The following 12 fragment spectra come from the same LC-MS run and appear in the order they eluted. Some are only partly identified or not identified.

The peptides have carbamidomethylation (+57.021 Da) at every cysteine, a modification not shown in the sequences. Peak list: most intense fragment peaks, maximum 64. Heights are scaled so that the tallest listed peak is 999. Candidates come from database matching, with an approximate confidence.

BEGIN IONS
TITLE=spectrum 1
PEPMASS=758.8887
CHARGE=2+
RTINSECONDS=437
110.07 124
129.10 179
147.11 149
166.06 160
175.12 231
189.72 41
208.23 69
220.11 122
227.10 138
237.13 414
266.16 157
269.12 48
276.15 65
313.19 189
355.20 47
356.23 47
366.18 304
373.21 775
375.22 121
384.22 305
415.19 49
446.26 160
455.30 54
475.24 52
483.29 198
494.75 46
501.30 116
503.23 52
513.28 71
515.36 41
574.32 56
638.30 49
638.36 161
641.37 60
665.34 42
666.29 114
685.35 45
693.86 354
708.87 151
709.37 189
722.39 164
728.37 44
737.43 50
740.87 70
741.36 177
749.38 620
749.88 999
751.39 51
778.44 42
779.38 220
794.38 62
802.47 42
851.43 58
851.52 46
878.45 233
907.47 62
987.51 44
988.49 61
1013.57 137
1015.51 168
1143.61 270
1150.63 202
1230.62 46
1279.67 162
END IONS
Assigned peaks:
| m/z | ion |
|---|---|
| 175.12 | y1 +R |
| 722.39 | y6 |
| 851.43 | y7 +E |
| 988.49 | y8 +H |
| 494.75 | y8++ |
| 1230.62 | y10 +EL |
| 693.86 | y11++ +R |
| 415.19 | b3 +ERE |
| 665.34 | b5 +LH |
| 794.38 | b6 +E |
| 685.35 | y11-NH3++ |
| 269.12 | b2-NH3 |
| 749.38 | precursor-H2O++ |
| 749.88 | precursor-NH3++ |
| 110.07 | imm. H |
Candidate: ERELHEAYKNAR at M+1
Conf.: secure, 99%
Bonds covered: 7 of 11 | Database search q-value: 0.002 | Species: Homo sapiens

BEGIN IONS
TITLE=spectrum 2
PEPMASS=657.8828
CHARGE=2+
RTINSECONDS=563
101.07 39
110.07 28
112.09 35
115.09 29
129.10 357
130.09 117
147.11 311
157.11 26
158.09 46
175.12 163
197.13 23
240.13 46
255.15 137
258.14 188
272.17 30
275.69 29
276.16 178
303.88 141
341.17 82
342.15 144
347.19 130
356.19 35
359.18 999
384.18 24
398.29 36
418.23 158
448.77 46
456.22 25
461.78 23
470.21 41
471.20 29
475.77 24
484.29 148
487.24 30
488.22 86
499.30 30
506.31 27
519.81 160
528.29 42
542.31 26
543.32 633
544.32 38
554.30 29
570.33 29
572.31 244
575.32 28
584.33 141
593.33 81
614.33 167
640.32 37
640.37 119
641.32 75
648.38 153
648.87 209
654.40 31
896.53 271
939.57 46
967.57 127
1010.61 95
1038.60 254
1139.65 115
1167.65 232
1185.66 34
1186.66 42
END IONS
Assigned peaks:
| m/z | ion |
|---|---|
| 147.11 | y1 +K |
| 276.16 | y2 +E |
| 347.19 | y3 +A |
| 418.23 | y4 +A |
| 1185.66 | y10 |
| 593.33 | y10++ |
| 398.29 | b3 +KLR |
| 654.40 | b5 +QQ |
| 896.53 | b7 +LE |
| 448.77 | b7++ |
| 967.57 | b8 +A |
| 484.29 | b8++ |
| 1038.60 | b9 +A |
| 519.81 | b9++ |
| 1167.65 | b10 +E |
| 584.33 | b10++ |
| 129.10 | y1-H2O |
| 130.09 | y1-NH3 |
| 258.14 | y2-H2O |
| 475.77 | b8-NH3++ |
| 939.57 | a8 |
| 1010.61 | a9 |
| 1139.65 | a10 |
| 648.38 | precursor-H2O++ |
| 648.87 | precursor-NH3++ |
| 101.07 | imm. Q |
| 112.09 | imm. R-NH3 |
| 1186.66 | y10 iso1 |
Candidate: KLRQQLEAAEK at M+1
Conf.: secure, 99%
Bonds covered: 7 of 10 | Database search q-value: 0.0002 | Species: Homo sapiens

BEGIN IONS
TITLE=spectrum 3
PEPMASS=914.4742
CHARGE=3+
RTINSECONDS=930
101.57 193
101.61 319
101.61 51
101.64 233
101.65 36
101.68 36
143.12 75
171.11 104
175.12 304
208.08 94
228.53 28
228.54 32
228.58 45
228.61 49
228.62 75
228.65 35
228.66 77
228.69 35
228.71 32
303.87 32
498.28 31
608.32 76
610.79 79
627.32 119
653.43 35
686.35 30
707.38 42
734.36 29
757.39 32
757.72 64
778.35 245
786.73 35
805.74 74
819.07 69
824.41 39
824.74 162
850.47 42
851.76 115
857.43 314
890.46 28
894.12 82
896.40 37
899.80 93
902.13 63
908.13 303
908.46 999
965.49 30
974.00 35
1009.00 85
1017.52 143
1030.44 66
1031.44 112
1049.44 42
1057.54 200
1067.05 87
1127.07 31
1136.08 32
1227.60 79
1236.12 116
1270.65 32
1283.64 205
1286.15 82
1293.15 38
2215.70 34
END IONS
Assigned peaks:
| m/z | ion |
|---|---|
| 175.12 | y1 +R |
| 498.28 | y4 +SVH |
| 627.32 | y5 +E |
| 610.79 | y10++ |
| 974.00 | y17++ |
| 1017.52 | y18++ +S |
| 1067.05 | y19++ +V |
| 1236.12 | y23++ |
| 824.41 | y23+++ |
| 857.43 | y24+++ +V |
| 890.46 | y25+++ +V |
| 171.11 | b2 +AV |
| 608.32 | b7 |
| 707.38 | b8 +V |
| 1057.54 | b21++ |
| 1283.64 | b25++ |
| 965.49 | y17-NH3++ |
| 1009.00 | y18-NH3++ |
| 1127.07 | y20-NH3++ |
| 1227.60 | y23-NH3++ |
| 143.12 | a2 |
| 908.13 | precursor-H2O+++ |
| 908.46 | precursor-NH3+++ |
| 824.74 | y23+++ iso1 |
Candidate: AVVGGSHVSTAAVVREQHGRDESVHR at M+1
Conf.: probable, 90%
Bonds covered: 10 of 25 | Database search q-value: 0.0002 | Species: Homo sapiens

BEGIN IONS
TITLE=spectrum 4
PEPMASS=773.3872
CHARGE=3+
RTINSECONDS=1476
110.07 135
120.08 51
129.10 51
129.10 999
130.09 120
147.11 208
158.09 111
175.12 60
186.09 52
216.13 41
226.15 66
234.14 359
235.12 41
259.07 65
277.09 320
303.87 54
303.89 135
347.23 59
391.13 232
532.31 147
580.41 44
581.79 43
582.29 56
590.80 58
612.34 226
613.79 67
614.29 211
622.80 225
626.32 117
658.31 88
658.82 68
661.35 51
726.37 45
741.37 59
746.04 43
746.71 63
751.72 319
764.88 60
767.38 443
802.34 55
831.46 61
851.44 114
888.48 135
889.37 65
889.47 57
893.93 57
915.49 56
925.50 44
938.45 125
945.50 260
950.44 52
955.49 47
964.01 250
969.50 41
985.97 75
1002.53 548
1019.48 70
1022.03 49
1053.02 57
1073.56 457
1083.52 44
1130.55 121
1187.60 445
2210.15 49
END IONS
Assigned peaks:
| m/z | ion |
|---|---|
| 147.11 | y1 +K |
| 234.14 | y2 +S |
| 347.23 | y3 +L |
| 532.31 | y5 +NA |
| 661.35 | y6 +E |
| 831.46 | y8 +GL |
| 888.48 | y9 +G |
| 945.50 | y10 +G |
| 1002.53 | y11 +G |
| 1073.56 | y12 +A |
| 1187.60 | y13 +N |
| 851.44 | y18++ |
| 915.49 | y19++ +K |
| 964.01 | y20++ +P |
| 277.09 | b2 +M[+15.9949]E |
| 391.13 | b3 +N |
| 802.34 | b7 |
| 889.37 | b8 +S |
| 1130.55 | b10 +LK |
| 622.80 | b11++ +N |
| 950.44 | b19++ |
| 985.97 | b20++ +A |
| 129.10 | y1-H2O |
| 130.09 | y1-NH3 |
| 216.13 | y2-H2O |
| 955.49 | y20-NH3++ |
| 259.07 | b2-H2O |
| 938.45 | b9-CH4SO |
| 613.79 | b11-H2O++ |
| 614.29 | b11-NH3++ |
| 751.72 | precursor-CH4SO+++ |
| 767.38 | precursor-NH3+++ |
| 158.09 | int(NA-CO) |
| 186.09 | int(NA) |
| 226.15 | int(PK) |
| 612.34 | int(PKGESL) |
Candidate: M[+15.9949]ENPKGESLKNAGGGGLENALSK at M+1
Conf.: secure, 99%
Bonds covered: 18 of 22 | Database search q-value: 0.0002 | Species: Homo sapiens

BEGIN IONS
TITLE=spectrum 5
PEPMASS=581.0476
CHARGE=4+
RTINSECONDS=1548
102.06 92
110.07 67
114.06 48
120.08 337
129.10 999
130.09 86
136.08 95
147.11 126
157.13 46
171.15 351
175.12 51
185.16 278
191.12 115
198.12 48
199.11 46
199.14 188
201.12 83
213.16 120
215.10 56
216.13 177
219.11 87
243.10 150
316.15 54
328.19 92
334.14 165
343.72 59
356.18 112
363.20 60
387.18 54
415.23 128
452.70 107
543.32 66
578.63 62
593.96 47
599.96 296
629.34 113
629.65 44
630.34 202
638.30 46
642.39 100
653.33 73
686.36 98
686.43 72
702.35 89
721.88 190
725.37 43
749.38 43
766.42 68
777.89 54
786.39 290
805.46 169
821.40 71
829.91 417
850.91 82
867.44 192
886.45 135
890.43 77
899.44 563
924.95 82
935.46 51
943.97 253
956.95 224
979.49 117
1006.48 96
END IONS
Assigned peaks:
| m/z | ion |
|---|---|
| 175.12 | y1 +R |
| 686.43 | y5 |
| 343.72 | y5++ |
| 721.88 | y12++ |
| 786.39 | y13++ +E |
| 829.91 | y14++ +S |
| 216.13 | b2 +KS |
| 777.89 | y13-NH3++ |
| 821.40 | y14-NH3++ |
| 198.12 | b2-H2O |
| 199.11 | b2-NH3 |
| 102.06 | imm. E |
Candidate: KSSTGEASENGLEDIDRILER at M+2
Conf.: favoured, 80%
Alternative assignments: none of these, outside chance, 20%

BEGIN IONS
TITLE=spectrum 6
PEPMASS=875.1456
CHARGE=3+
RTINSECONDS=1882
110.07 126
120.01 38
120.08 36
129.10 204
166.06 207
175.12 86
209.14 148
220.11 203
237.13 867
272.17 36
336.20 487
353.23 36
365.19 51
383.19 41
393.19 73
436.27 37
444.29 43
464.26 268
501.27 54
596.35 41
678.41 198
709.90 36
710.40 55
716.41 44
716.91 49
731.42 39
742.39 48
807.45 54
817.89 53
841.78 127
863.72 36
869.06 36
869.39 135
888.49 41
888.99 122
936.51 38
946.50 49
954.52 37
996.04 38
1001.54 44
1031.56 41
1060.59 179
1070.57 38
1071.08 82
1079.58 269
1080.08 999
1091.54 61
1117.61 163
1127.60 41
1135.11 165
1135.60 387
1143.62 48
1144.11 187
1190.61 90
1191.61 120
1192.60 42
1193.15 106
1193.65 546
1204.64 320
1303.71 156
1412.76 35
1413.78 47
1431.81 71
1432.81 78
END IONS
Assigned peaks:
| m/z | ion |
|---|---|
| 175.12 | y1 +R |
| 444.29 | y4 +GVL |
| 678.41 | y6 +PH |
| 807.45 | y7 +E |
| 1060.59 | y10 +PGV |
| 1117.61 | y11 +G |
| 1204.64 | y12 +S |
| 1303.71 | y13 +V |
| 1431.81 | y14 +K |
| 716.41 | y14++ |
| 888.49 | y18++ |
| 1079.58 | y22++ |
| 1143.62 | y23++ +Q |
| 1193.15 | y24++ +V |
| 237.13 | b2 +VH |
| 336.20 | b3 +V |
| 464.26 | b4 +Q |
| 731.42 | b7 +PAV |
| 1091.54 | b11 |
| 1190.61 | b12 +V |
| 946.50 | y9-NH3 |
| 1070.57 | y22-H2O++ |
| 1071.08 | y22-NH3++ |
| 1135.11 | y23-NH3++ |
| 209.14 | a2 |
| 436.27 | a4 |
| 365.19 | int(HVQ) |
| 383.19 | int(PAVD) |
| 110.07 | imm. H |
| 716.91 | y14++ iso1 |
| 888.99 | y18++ iso1 |
| 1080.08 | y22++ iso1 |
| 1135.60 | y23-NH3++ iso1 |
| 1144.11 | y23++ iso1 |
| 1191.61 | b12 iso1 |
| 1193.65 | y24++ iso1 |
| 1432.81 | y14 iso1 |
Candidate: VHVQPAVDTSGVKVSGPGVEPHGVLR at M+2
Conf.: secure, 99%
Bonds covered: 15 of 25 | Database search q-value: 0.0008 | Species: Homo sapiens

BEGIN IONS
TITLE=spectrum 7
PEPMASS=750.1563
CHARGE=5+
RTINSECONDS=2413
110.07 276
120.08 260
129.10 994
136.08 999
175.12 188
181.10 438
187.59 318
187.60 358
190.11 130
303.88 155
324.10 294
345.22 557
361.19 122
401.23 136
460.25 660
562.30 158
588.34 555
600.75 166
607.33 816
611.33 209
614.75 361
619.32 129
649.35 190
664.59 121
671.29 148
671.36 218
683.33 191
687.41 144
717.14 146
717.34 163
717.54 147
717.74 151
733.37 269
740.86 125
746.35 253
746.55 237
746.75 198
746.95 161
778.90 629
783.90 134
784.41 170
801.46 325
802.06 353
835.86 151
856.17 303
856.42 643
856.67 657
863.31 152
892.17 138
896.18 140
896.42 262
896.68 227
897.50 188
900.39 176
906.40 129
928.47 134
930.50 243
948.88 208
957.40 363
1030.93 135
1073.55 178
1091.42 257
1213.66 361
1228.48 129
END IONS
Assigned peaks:
| m/z | ion |
|---|---|
| 175.12 | y1 +R |
| 345.22 | y3 +GI |
| 460.25 | y4 +N[+0.9840] |
| 588.34 | y5 +K |
| 687.41 | y6 +V |
| 801.46 | y7 +N |
| 401.23 | y7++ |
| 930.50 | y8 +E |
| 1213.66 | y11 +PSV |
| 607.33 | y11++ |
| 671.36 | y13++ +GA |
| 778.90 | y16++ +GSA |
| 562.30 | y17+++ +K |
| 611.33 | y18+++ +F |
| 802.06 | y23+++ |
| 717.14 | y32^5 |
| 324.10 | b2 +YC |
| 863.31 | b6 |
| 1091.42 | b8 +LD |
| 1228.48 | b9 +H |
| 614.75 | b9++ |
| 671.29 | b10++ +I |
| 835.86 | b13++ +TNN |
| 957.40 | b15++ +QD |
| 1030.93 | b16++ +F |
| 948.88 | b15-NH3++ |
| 746.35 | precursor-NH3^5 |
| 110.07 | imm. H |
| 120.08 | imm. F |
| 136.08 | imm. Y |
| 717.34 | y32^5 iso1 |
| 717.54 | y32^5 iso2 |
| 717.74 | y32^5 iso3 |
| 746.55 | precursor-NH3^5 iso1 |
| 746.75 | precursor-NH3^5 iso2 |
| 746.95 | precursor-NH3^5 iso3 |
Candidate: YCCEHLLDHITNNQDFKGSAGAPSVENVKN[+0.9840]GIR at M+2
Conf.: probable, 90%
Bonds covered: 19 of 32 | Species: Homo sapiens

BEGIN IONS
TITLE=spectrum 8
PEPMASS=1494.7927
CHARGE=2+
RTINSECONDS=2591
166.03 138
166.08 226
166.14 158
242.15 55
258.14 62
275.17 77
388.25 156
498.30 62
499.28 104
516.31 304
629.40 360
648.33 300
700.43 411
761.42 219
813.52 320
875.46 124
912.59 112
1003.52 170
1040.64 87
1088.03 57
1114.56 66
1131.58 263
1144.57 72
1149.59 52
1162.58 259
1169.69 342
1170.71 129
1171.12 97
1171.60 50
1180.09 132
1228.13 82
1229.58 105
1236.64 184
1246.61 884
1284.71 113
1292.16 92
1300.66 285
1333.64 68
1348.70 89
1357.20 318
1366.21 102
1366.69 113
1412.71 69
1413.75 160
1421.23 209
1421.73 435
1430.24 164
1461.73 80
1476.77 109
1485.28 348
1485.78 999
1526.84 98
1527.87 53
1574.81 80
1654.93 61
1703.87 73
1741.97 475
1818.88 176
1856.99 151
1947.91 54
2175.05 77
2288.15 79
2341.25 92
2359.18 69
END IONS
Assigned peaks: nothing assigned
Candidate: unknown

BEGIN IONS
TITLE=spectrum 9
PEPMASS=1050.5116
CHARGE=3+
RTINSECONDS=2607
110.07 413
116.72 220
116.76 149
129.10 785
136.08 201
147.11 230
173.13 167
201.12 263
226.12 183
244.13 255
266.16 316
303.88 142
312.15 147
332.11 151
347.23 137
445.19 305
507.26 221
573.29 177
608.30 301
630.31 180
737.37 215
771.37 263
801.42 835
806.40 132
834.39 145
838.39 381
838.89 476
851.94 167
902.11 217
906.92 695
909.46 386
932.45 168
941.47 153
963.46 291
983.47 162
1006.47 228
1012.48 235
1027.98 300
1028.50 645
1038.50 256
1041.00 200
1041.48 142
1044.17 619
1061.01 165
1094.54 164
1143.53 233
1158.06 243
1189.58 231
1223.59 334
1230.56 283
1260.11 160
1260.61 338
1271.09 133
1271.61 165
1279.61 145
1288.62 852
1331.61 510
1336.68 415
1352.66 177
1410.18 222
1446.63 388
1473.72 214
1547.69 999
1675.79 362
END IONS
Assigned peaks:
| m/z | ion |
|---|---|
| 147.11 | y1 +K |
| 347.23 | y3 +TV |
| 507.26 | y4 +C |
| 608.30 | y5 +T |
| 771.37 | y6 +Y |
| 941.47 | y8 +GL |
| 1028.50 | y9 +S |
| 1143.53 | y10 +D |
| 1230.56 | y11 +S |
| 1331.61 | y12 +T |
| 1446.63 | y13 +D |
| 1547.69 | y14 +T |
| 1675.79 | y15 +K |
| 838.39 | y15++ |
| 906.92 | y16++ +H |
| 963.46 | y17++ +I |
| 1027.98 | y18++ +E |
| 1158.06 | y20++ +FL |
| 1260.11 | y22++ +GF |
| 1288.62 | y23++ +G |
| 1352.66 | y24++ +K |
| 1410.18 | y25++ +D |
| 983.47 | y26+++ +E |
| 1012.48 | y27+++ +S |
| 201.12 | b2 +LS |
| 445.19 | b4 +ED |
| 573.29 | b5 +K |
| 630.31 | b6 +G |
| 834.39 | b8 +GF |
| 1094.54 | b10 +FL |
| 1223.59 | b11 +E |
| 1336.68 | b12 +I |
| 1473.72 | b13 +H |
| 737.37 | b13++ |
| 801.42 | b14++ +K |
| 851.94 | b15++ +T |
| 909.46 | b16++ +D |
| 1061.01 | b19++ +TSD |
| 1189.58 | b22++ +SGL |
| 1271.09 | b23++ +Y |
| 129.10 | y1-H2O |
| 1279.61 | y23-H2O++ |
| 312.15 | b3-H2O |
| 173.13 | a2 |
| 806.40 | a8 |
| 1044.17 | precursor-H2O+++ |
| 244.13 | int(DK) |
| 266.16 | int(HK) |
| 332.11 | int(SED) |
| 110.07 | imm. H |
| 136.08 | imm. Y |
| 838.89 | y15++ iso1 |
| 1260.61 | y22++ iso1 |
Candidate: LSEDKGGFFLEIHKTDTSDSGLYTCTVK at M+1
Conf.: secure, 99%
Bonds covered: 23 of 27 | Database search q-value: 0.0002 | Species: Homo sapiens

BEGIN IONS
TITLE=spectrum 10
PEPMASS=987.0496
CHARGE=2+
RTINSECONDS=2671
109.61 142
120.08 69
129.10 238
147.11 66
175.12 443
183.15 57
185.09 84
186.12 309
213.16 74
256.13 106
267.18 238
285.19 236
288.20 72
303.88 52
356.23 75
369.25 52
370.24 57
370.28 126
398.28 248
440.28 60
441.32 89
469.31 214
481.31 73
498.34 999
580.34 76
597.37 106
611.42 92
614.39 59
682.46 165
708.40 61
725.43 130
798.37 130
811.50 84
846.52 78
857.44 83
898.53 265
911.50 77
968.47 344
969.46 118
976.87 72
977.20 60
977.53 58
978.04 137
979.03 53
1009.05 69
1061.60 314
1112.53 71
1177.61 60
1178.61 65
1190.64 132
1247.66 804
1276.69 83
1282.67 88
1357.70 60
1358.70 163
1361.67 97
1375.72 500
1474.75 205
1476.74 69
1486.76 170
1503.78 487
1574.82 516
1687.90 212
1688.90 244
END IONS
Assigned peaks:
| m/z | ion |
|---|---|
| 175.12 | y1 +R |
| 288.20 | y2 +L |
| 498.34 | y4 +PI |
| 611.42 | y5 +I |
| 682.46 | y6 +A |
| 811.50 | y7 +E |
| 898.53 | y8 +S |
| 1061.60 | y9 +Y |
| 1190.64 | y10 +E |
| 1247.66 | y11 +G |
| 1375.72 | y12 +Q |
| 1503.78 | y13 +Q |
| 1574.82 | y14 +A |
| 1687.90 | y15 +L |
| 186.12 | b2 +GK |
| 285.19 | b3 +V |
| 398.28 | b4 +L |
| 469.31 | b5 +A |
| 597.37 | b6 +Q |
| 725.43 | b7 +Q |
| 911.50 | b9 +GE |
| 1361.67 | b13 |
| 1474.75 | b14 +I |
| 481.31 | y4-NH3 |
| 1357.70 | y12-H2O |
| 1358.70 | y12-NH3 |
| 1486.76 | y13-NH3 |
| 267.18 | b3-H2O |
| 580.34 | b6-NH3 |
| 708.40 | b7-NH3 |
| 370.28 | a4 |
| 441.32 | a5 |
| 213.16 | int(VL) |
| 1688.90 | y15 iso1 |
Candidate: GKVLAQQGEYSEAIPILR at M+1
Conf.: secure, 99%
Bonds covered: 15 of 17 | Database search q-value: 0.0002 | Species: Homo sapiens

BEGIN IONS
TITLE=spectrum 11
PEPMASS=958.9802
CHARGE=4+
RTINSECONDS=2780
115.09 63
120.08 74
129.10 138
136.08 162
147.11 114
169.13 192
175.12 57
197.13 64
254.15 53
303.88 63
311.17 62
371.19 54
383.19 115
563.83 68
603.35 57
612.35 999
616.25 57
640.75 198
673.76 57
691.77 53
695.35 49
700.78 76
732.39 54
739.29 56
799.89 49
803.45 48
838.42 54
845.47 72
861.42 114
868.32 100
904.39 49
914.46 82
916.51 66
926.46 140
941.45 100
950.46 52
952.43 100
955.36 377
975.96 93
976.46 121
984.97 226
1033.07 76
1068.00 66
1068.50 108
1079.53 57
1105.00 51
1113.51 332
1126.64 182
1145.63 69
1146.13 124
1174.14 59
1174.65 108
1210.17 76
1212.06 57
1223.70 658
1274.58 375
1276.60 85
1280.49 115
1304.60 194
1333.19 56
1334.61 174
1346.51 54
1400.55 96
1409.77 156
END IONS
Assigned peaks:
| m/z | ion |
|---|---|
| 147.11 | y1 +K |
| 603.35 | y6 |
| 732.39 | y7 +E |
| 845.47 | y8 +L |
| 916.51 | y9 +A |
| 1126.64 | y11 +PL |
| 563.83 | y11++ |
| 1223.70 | y12 +P |
| 612.35 | y12++ |
| 1409.77 | y14 +GE |
| 803.45 | y16++ +PV |
| 926.46 | y37++++ |
| 616.25 | b7 |
| 914.46 | b10 +KAV |
| 1274.58 | b14 |
| 799.89 | b17++ +PRA |
| 941.45 | b20++ +PGE |
| 984.97 | b21++ +S |
| 1113.51 | b23++ +PC |
| 1304.60 | b27++ |
| 129.10 | y1-H2O |
| 975.96 | b21-H2O++ |
| 976.46 | b21-NH3++ |
| 1105.00 | b23-NH3++ |
| 169.13 | int(PV-CO) |
| 197.13 | int(PV) |
| 254.15 | int(PVG) |
| 383.19 | int(PVGE) |
Candidate: GAEDSGVKAVSSADPRAPGESPCPVGEPPLALENAASLK at M+2
Conf.: probable, 90%
Bonds covered: 16 of 38 | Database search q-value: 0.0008 | Species: Homo sapiens

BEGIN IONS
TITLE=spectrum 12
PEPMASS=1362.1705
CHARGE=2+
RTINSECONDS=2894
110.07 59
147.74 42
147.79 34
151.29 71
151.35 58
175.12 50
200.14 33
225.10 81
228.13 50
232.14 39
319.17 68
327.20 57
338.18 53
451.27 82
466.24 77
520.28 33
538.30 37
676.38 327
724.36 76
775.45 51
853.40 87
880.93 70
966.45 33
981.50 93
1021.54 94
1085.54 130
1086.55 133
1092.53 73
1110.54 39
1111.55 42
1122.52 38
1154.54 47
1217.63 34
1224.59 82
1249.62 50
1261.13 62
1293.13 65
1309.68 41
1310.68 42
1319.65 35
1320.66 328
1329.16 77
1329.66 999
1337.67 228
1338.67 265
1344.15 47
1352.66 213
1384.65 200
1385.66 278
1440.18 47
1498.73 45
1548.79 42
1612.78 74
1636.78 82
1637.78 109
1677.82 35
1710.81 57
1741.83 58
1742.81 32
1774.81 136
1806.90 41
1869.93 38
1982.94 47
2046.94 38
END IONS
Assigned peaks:
| m/z | ion |
|---|---|
| 175.12 | y1 +R |
| 232.14 | y2 +G |
| 319.17 | y3 +S |
| 466.24 | y4 +F |
| 676.38 | y6 +PI |
| 775.45 | y7 +V |
| 1085.54 | y9 +YM[+15.9949] |
| 1384.65 | y12 +PSD |
| 225.10 | b2 +HS |
| 338.18 | b3 +L |
| 451.27 | b4 +L |
| 538.30 | b5 +S |
| 724.36 | b7 +GE |
| 853.40 | b8 +E |
| 981.50 | b9 +K |
| 1110.54 | b10 +E |
| 1224.59 | b11 +N |
| 1337.67 | b12 +L |
| 1636.78 | b15 +PSD |
| 1021.54 | y9-CH4SO |
| 1320.66 | y12-CH4SO |
| 520.28 | b5-H2O |
| 1319.65 | b12-H2O |
| 1309.68 | a12 |
| 1329.16 | precursor-CH4SO++ |
| 1352.66 | precursor-NH3++ |
| 200.14 | int(NL-CO) |
| 228.13 | int(NL) |
| 110.07 | imm. H |
| 1086.55 | y9 iso1 |
| 1111.55 | b10 iso1 |
| 1310.68 | a12 iso1 |
| 1329.66 | precursor-CH4SO++ iso1 |
| 1338.67 | b12 iso1 |
| 1385.66 | y12 iso1 |
| 1637.78 | b15 iso1 |
Candidate: HSLLSGEEKENLPSDYM[+15.9949]VPIFSGR at M+2
Conf.: secure, 98%
Bonds covered: 17 of 23 | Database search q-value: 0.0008 | Species: Homo sapiens

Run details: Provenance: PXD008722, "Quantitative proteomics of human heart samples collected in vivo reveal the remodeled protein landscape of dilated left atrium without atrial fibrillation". Origin (species): Homo sapiens. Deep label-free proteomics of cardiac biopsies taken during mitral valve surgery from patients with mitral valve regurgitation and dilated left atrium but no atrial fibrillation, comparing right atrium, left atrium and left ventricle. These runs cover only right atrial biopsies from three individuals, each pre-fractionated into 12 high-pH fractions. Recorded for this sample: material: right atrium biopsy; clinical group: mitral valve regurgitation; fraction: 8. Cleavage enzyme: trypsin. The instrument in this experiment was Q Exactive; ions were fragmented by HCD.